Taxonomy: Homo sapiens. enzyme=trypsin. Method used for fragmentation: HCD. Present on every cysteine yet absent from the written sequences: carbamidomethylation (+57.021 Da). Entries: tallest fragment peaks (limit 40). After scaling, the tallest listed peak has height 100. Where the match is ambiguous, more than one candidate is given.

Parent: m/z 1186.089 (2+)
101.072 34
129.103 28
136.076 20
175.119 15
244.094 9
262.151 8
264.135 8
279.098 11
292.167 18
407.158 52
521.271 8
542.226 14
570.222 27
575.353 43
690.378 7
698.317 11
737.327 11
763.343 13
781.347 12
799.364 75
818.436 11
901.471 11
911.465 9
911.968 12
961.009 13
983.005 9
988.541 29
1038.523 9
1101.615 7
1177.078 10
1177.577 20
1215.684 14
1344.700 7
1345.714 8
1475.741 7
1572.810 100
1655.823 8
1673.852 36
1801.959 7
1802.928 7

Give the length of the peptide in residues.
It contains 20 residues.

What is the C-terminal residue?
R, arginine.

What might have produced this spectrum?
YDQYKTPMENIGLQDSLLSR
P(correct): 0.99

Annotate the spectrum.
{"101.07": "immonium Q", "136.08": "immonium Y", "175.12": "y1", "244.09": "internal-DQ", "262.15": "y2", "279.10": "b2", "292.17": "internal-YK", "407.16": "b3", "521.27": "internal-QYKT", "542.23": "a4", "570.22": "b4", "575.35": "y5", "690.38": "y6", "698.32": "b5", "781.35": "b6-18", "799.36": "b6", "818.44": "y7", "901.47": "y16(2+)", "983.01": "y17(2+)", "988.54": "y9", "1038.52": "y18-17(2+)", "1101.62": "y10", "1177.08": "precursor-18(2+)", "1177.58": "precursor-17(2+)", "1215.68": "y11", "1344.70": "y12", "1345.71": "y12 13C", "1475.74": "y13", "1572.81": "y14", "1655.82": "y15-18", "1673.85": "y15", "1801.96": "y16"}

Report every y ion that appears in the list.
y1, y2, y5, y6, y7, y9, y10, y11, y12, y13, y14, y15, y16 and y17.

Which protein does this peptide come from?
DNA replication licensing factor MCM3 (MCM3, P25205), residues 459 to 478.